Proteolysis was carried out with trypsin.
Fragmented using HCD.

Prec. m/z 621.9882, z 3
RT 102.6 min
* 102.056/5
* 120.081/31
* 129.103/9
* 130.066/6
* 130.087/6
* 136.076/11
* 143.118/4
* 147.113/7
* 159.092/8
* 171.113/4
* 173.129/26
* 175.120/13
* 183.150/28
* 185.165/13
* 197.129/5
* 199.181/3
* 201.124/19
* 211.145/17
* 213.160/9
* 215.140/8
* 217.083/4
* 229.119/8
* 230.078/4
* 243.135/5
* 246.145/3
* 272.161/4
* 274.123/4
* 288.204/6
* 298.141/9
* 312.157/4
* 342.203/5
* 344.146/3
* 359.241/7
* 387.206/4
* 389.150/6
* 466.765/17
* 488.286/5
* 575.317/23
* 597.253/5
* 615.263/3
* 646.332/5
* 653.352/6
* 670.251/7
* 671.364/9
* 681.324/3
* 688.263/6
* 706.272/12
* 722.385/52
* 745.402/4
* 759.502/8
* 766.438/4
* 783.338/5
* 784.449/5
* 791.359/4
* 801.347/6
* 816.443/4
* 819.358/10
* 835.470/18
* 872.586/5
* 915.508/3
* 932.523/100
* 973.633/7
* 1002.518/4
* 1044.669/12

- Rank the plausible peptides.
  LSTEDC(+57.02)LIPLFSEALR
Assignment confidence: 0.99

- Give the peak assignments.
  102.056 immonium E, 120.081 immonium F, 173.129 a2, 175.120 y1, 183.150 int(IP-28), 201.124 b2, 211.145 int(IP), 217.083 int(SE), 274.123 int(C(+57.02)L), 288.204 y2, 359.241 y3, 387.206 int(C(+57.02)LI), 389.150 int(DC(+57.02)L), 466.765 y8(2+), 488.286 y4, 575.317 y5, 688.263 b6-18, 706.272 b6, 722.385 y6, 791.359 a7, 801.347 b7-18, 819.358 b7, 835.470 y7, 932.523 y8

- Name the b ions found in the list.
  b2, b6 and b7.

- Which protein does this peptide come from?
  Serine/threonine-protein kinase SMG1 (SMG1, Q96Q15), residues 1368 to 1383.

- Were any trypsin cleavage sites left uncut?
  None were missed.

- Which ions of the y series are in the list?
  y1, y2, y3, y4, y5, y6, y7 and y8.